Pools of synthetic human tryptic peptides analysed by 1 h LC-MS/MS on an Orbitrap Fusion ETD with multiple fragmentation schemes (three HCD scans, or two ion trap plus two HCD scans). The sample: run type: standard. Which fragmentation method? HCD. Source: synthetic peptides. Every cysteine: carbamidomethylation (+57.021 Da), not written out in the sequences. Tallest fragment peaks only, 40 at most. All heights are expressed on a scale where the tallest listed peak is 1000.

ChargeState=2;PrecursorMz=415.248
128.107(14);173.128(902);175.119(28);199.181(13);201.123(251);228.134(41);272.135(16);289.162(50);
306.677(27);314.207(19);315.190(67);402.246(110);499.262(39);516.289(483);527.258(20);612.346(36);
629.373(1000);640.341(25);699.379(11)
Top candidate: SIININR
Certainty: 0.99
Close rivals: nothing close
Matched intensity: 97% | Cleavages seen: 5 of 6 | Order taken from the database: S1-I2
Fragment assignments:
ion	m/z
y1	175.119
y2	289.162
y3	402.246
y4	516.289
y5	629.373
y5^2	315.190
b2	201.123
b3	314.207
y2-NH3	272.135
y4-NH3	499.262
y5-NH3	612.346
y5-NH3^2	306.677
a2	173.128
internal-IN	228.134